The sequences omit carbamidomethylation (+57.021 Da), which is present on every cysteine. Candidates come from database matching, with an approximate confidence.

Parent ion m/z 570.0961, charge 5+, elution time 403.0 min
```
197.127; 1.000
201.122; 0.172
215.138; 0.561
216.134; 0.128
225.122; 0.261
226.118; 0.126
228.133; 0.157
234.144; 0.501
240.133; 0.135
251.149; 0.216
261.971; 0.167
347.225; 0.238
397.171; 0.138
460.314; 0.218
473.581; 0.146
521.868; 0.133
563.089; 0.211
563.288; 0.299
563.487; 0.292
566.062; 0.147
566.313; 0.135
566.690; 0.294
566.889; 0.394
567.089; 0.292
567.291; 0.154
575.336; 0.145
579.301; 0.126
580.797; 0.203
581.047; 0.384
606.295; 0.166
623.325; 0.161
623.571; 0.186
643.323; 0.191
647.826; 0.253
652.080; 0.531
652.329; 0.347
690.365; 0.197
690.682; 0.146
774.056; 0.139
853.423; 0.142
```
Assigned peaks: 234.14 -> y(2) | 347.23 -> y(3) | 460.31 -> y(4) | 575.34 -> y(5) | 690.37 -> y(6) | 473.58 -> y(12)(3+) | 853.42 -> y(15)(2+) | 690.68 -> y(18)(3+) | 774.06 -> y(20)(3+) | 216.13 -> y(2)-H2O | 579.30 -> y(10)-H2O(2+) | 225.12 -> b(2)-H2O | 397.17 -> b(4)-NH3 | 215.14 -> a(2) | 566.69 -> prec-NH3(5+) | 566.89 -> prec-NH3(5+) iso1 | 567.09 -> prec-NH3(5+) iso2 | 567.29 -> prec-NH3(5+) iso3
Best candidate: ELNGIHLHVQATDKDELDKDDILSK 0.90
Chemical formula: C122H200N34O44; Precursor error: -0.6 ppm; Explained intensity: 43%; Bonds covered: 9 of 24; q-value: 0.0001

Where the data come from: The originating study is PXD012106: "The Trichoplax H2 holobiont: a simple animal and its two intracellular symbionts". The sample was taken from Trichoplax sp. H2. Sample details: material: whole animals. Digested with trypsin. Instrument = Q Exactive; fragmentation = HCD.